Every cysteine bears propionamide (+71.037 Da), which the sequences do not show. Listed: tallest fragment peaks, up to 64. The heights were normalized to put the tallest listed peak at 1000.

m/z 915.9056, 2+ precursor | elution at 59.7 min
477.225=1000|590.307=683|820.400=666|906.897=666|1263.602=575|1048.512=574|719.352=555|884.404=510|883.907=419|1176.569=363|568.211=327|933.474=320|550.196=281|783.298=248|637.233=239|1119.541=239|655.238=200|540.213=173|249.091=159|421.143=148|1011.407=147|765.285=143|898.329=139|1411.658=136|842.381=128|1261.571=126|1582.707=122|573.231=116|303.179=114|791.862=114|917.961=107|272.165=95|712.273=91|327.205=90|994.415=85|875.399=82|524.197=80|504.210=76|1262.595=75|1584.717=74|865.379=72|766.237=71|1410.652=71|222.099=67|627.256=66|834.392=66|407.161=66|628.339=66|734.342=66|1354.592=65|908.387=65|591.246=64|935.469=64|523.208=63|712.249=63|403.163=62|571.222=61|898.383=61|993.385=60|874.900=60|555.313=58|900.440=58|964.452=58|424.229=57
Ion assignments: y2 (303.18), y3 (477.23), y4 (590.31), y5 (719.35), y6 (820.40), y7 (933.47), y8 (1048.51), y9 (1119.54), y10 (1176.57), y11 (1263.60), y12 (1410.65), y13++ (734.34), y14 (1582.71), y14++ (791.86), y15++ (842.38), b2 (249.09), b4 (421.14), b5 (568.21), b6 (655.24), b7 (712.25), b8 (783.30), b9 (898.33), b10 (1011.41), b13 (1354.59), b5-CH4SO (504.21), b5-H2O (550.20), b6-H2O (637.23), b8-H2O (765.29), b10-H2O (993.39), a5 (540.21), precursor-CH4SO++ (883.91), precursor-H2O++ (906.90), precursor-CH4SO++ 13C (884.40)
Putative IDs:
1) M(+15.99)TN(+0.98)GFSGADLTEICQR: confident
Modified residues: oxidation on M1 and deamidation on N3
Error: +2.3 ppm
Share of listed intensity explained: 80%
Backbone bonds with an ion: 14 of 15
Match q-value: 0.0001
From protein: Transitional endoplasmic reticulum ATPase (VCP, P55072)
Stretches of unproven order: Q15-R16

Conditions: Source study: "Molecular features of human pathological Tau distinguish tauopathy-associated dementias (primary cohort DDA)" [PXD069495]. The origin of the sample is Homo sapiens. Pathological Tau was isolated from post-mortem brains of people with different tauopathies (Alzheimer disease, familial AD, chronic traumatic encephalopathy, corticobasal degeneration, Pick's disease, progressive supranuclear palsy, dementia with Lewy bodies) and healthy controls to map disease-specific post-translational modifications. This subset holds data-dependent acquisition runs of sarkosyl-insoluble Tau fractions from Alzheimer disease and chronic traumatic encephalopathy cases. Sample details: material: cerebral cortex; clinical group: chronic traumatic encephalopathy; extract: sarkosyl-insoluble fraction. Proteolytic enzyme: trypsin. Analysis was carried out on timsTOF Pro.